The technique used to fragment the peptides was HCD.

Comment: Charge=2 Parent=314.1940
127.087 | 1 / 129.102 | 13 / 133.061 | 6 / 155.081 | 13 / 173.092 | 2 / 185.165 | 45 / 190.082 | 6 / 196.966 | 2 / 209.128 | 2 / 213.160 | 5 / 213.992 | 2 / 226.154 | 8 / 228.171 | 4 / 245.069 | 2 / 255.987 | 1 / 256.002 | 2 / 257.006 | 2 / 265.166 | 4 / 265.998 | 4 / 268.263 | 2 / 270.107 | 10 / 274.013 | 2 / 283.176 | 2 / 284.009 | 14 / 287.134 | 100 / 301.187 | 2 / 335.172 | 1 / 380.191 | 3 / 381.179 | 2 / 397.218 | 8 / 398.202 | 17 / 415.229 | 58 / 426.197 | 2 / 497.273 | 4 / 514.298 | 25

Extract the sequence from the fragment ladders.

Precursor: m/z 314.1940; charge: 2+; neutral mass: 626.373 Da.

Starting from water plus a proton (19.018), the y series reads from the C-terminus:
y1 133.061: +114.043 = N
y2 190.082: +57.021 = G
y3 287.134: +97.052 = P
y4 415.229: +128.095 = K
y5 514.298: +99.069 = V
Mass difference, last y ion to MH+: 113.08 = L/I

Match = LVKPGN, mass (calc.) = 626.375 Da. The mass differences alone cannot distinguish L from I.

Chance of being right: 0.99
Fragment annotation: y1 = 133.06, y2 = 190.08, y3 = 287.13, y4 = 415.23, y5 = 514.30, b2 = 213.16, y3-NH3 = 270.11, y4-H2O = 397.22, y4-NH3 = 398.20, y5-NH3 = 497.27, a2 = 185.17, internal PG-CO = 127.09, internal PG = 155.08, internal KP = 226.15, internal VK = 228.17, internal KPG = 283.18